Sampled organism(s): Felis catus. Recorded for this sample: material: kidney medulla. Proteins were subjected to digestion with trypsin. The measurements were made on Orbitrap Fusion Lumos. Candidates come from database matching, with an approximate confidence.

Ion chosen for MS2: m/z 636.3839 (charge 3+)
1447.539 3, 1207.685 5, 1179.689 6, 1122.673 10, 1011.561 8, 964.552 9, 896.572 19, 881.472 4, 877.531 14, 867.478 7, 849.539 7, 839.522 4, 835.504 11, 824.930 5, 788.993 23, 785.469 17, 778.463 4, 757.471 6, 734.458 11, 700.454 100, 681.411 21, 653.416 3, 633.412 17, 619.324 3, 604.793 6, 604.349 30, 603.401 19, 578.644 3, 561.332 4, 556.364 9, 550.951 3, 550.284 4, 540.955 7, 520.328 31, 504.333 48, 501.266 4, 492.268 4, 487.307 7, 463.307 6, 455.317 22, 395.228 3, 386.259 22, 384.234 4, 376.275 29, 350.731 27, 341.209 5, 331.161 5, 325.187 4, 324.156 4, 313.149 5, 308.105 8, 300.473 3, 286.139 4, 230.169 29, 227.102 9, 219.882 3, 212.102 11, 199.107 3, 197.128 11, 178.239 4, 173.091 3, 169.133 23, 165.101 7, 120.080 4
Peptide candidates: {"ASATPK(tmt)PEPVPVQK(tmt)": "very strong, 99%"}
Calculated monoisotopic mass: 1906.1293 Da | Error: +0.3 ppm | Cleavages seen: 8 of 13 | Species: Felis catus | Observed mass: 1906.130 Da | Order not fixed by the main ion series: A1-A3, P5-K6, P7-E8, P9-V10
Ions assigned:
int PV-CO 169.133
int AT 173.091
int PV 197.128
int TP 199.107
b3-H2O 212.102
int PE 227.102
intact tag 230.169
b4-H2O 313.149
int PEP 324.156
int PVQ 325.187
b4 331.161
y4^2 350.731
y1 376.275
b6-H2O^2 384.234
int PK(tmt) 455.317
y2-NH3 487.307
y2 504.333
int TPK(tmt) 556.364
y3 603.401
b10^2 604.349
int TPK(tmt)P 653.416
int PK(tmt)PE 681.411
y4 700.454
a6 757.471
int PK(tmt)PEP 778.463
b6 785.469
y10^2 788.993
y11^2 839.522
int PK(tmt)PEPV 877.531
y6 896.572
b8 1011.561
y8 1122.673
a10 1179.689
b10 1207.685